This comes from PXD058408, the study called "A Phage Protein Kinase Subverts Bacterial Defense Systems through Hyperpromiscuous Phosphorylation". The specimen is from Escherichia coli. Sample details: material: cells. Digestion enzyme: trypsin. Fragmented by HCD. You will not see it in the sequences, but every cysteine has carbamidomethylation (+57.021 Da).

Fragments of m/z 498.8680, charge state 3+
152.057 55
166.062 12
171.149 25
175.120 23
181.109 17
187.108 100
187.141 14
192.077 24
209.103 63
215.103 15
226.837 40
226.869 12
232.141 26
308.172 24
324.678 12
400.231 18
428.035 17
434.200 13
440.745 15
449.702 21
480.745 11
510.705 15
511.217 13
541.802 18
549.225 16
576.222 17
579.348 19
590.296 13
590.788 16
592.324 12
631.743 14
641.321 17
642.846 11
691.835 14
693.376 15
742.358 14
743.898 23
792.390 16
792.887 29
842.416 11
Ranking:
#1 DVEMGYNHDSN(deam)GR (high, 95%)
Formula: C59H87N19O25S
Share of listed intensity explained: 28%
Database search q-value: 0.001
Protein match: Phospholipase A1 (pldA, P0A922)
Organism: Escherichia coli
Identified fragments:
- y1, 175.120
- a2, 187.108
- b2, 215.103
- y2, 232.141
- y4, 434.200
- y9 2+, 510.705
- y5, 549.225
- y10 2+, 576.222
- y11-H2O 2+, 631.743